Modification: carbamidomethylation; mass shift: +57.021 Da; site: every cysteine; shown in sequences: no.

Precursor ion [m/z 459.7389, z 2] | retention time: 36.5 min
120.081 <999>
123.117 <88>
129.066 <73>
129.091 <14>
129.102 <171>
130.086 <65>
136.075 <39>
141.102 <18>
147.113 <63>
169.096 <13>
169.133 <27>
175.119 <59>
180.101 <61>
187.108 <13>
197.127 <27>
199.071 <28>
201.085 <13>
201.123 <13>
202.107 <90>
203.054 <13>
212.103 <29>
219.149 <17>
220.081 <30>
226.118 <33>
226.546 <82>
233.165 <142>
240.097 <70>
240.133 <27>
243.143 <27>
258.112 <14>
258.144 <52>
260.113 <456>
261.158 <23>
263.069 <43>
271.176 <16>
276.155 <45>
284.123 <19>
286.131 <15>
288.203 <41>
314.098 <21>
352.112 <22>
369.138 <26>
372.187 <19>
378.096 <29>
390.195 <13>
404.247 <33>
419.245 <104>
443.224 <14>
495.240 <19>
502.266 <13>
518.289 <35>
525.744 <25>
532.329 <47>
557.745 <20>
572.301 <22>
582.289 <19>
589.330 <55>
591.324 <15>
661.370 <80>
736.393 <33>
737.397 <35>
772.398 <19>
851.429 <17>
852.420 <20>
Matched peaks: y1 +R (175.119); y2 +L (288.203); y3 +M (419.245); y4 +I (532.329); y5 +E (661.370); b2 +EQ (258.112); y2-NH3 (271.176); y6-NH3 (772.398); b2-H2O (240.097); b3-H2O (369.138)
Peptide call: EQEIMLR (high, 90%)
Theoretical neutral mass: 917.4641 Da
Mass error: -0.9 ppm
Cleavages seen: 5 of 6
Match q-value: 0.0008
Taxon: Fervidobacterium pennivorans
Observed mass: 917.463 Da
Order not fixed by the main ion series: E1-Q2

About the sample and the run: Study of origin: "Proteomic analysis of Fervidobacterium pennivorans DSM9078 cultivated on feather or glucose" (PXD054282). Taxon: Fervidobacterium pennivorans DSM 9078. Experimental condition: strain: DSM 9078; genome: CP003260. Digestion was done with trypsin. Which instrument? Orbitrap Exploris 480.